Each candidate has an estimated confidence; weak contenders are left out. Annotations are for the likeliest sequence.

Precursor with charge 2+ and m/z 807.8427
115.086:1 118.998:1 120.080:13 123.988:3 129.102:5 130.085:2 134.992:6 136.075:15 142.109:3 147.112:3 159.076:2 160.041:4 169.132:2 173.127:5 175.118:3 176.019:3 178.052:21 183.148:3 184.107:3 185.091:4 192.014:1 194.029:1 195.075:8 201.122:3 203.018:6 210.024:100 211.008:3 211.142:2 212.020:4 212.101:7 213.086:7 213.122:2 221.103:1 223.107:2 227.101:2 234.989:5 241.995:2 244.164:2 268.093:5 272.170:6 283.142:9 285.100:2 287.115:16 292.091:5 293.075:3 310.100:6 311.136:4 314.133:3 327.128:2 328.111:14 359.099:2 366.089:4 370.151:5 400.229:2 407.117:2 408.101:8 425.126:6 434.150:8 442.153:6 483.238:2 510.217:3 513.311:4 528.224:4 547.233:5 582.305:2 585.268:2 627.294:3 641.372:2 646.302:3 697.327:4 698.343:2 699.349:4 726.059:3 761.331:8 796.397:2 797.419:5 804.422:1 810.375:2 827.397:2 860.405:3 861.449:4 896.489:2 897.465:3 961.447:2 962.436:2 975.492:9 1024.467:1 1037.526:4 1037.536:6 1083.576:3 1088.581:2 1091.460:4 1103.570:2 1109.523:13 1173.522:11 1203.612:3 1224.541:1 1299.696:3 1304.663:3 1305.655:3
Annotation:
287.115: y_2
434.150: y_3
547.233: y_4
646.302: y_5
761.331: y_6
961.447: y_8
1173.522: y_10
212.101: b_2
327.128: b_3
442.153: b_4
370.151: y_3-CH4SO
483.238: y_4-CH4SO
582.305: y_5-CH4SO
697.327: y_6-CH4SO
796.397: y_7-CH4SO
1109.523: y_10-CH4SO
1224.541: y_11-CH4SO
195.075: b_2-NH3
310.100: b_3-NH3
425.126: b_4-NH3
184.107: a_2
Rank 1: NPDDPDTVDVIM[Oxidation]HM - 98%
Formula: C66H103N17O26S2
Theoretical neutral mass: 1613.6702 Da
Error: +0.4 ppm
Cleavages seen: 9 of 13
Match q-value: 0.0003
Protein: Filaggrin-2 (FLG2, Q5D862)
Measured neutral mass: 1613.671 Da
Peptide ends: one end was not made by the enzyme

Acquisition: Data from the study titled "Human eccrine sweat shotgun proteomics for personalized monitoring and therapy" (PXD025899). The analysed material came from Homo sapiens. Experimental condition: material: eccrine sweat; clinical group: healthy. Enzymatic digestion was performed using trypsin. Instrument | Q Exactive Plus. Where isotope peaks gave a fragment's charge, it was converted to its singly charged m/z.